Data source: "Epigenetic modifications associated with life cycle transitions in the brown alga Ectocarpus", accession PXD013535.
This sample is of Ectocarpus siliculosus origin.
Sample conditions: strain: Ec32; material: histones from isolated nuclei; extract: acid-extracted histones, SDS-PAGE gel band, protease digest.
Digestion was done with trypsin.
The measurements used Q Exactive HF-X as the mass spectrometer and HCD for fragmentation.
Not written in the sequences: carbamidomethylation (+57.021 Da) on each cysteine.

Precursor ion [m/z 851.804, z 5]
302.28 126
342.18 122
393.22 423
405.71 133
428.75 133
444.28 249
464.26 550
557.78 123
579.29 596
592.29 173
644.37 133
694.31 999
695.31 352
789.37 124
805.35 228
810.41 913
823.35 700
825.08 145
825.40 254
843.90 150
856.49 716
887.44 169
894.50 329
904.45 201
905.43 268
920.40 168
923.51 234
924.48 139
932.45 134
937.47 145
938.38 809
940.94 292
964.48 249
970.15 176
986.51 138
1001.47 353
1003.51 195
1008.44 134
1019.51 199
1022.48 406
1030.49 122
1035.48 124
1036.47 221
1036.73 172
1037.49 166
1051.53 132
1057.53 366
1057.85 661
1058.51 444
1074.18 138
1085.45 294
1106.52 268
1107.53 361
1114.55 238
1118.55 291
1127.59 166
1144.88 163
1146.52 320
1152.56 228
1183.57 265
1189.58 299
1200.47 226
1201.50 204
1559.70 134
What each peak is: 393.22 (y3 +FAR) | 464.26 (y4 +A) | 579.29 (y5 +D) | 694.31 (y6 +D) | 823.35 (y7 +E) | 938.38 (y8 +D) | 1085.45 (y9 +F) | 1200.47 (y10 +D) | 1001.47 (y17^2) | 1106.52 (y19^2 +PI) | 810.41 (b7) | 405.71 (b7^2) | 923.51 (b8 +I) | 1152.56 (b10 +ND) | 1559.70 (b13 +YED) | 905.43 (b15^2 +LH) | 940.94 (b16^2 +A) | 1022.48 (b17^2 +Y) | 970.15 (b25^3) | 1057.53 (b27^3 +FD) | 1144.88 (b29^3 +FD) | 805.35 (y7-18) | 932.45 (b16-17^2) | 1118.55 (b19-18^2)
Peptide candidates:
1) INDRPVDINDYEDLHAYPIKKPDSVFDFDEDDAFAR (0.90)
Molecular formula: C190H276N48O64 | Intensity explained: 51% | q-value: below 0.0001 | Protein: Lipoxygenase (LOX1, D7G112) | Position in protein: 287-322 | Precursor neutral mass: 4253.984 Da | Order not shown by the fragments: I1-D7, N9-D10, Y11-D13, L14-H15, P18-I19, K20-V25, F34-R36